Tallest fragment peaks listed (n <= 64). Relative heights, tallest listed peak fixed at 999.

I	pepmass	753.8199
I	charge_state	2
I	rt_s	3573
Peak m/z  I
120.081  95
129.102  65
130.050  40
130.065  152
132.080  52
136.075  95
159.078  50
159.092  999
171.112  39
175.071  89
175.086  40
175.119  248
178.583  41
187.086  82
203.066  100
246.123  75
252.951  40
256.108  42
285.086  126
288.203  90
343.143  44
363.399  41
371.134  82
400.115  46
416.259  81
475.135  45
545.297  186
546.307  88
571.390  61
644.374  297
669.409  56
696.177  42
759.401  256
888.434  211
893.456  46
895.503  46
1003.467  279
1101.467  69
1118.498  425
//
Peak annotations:
mz,ion
175.12,y1 +R
288.20,y2 +L
416.26,y3 +Q
545.30,y4 +E
644.37,y5 +V
759.40,y6 +D
888.43,y7 +E
1003.47,y8 +D
1118.50,y9 +D
203.07,b2 +DS
1101.47,y9-NH3
371.13,b3-H2O
175.07,a2
159.09,imm. W
Candidate peptides:
#1 DSWDDEDVEQLR (near certain, 99%)
Modifications: none
Chemical formula: C62H91N17O27
Precursor mass error: -1.2 ppm
Explained intensity: 69%
Bonds covered: 10 of 11
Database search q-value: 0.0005
Protein's organism: Salpingoeca rosetta
Residues the ladder does not order: D1-S2

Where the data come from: Proteolytic enzyme: trypsin.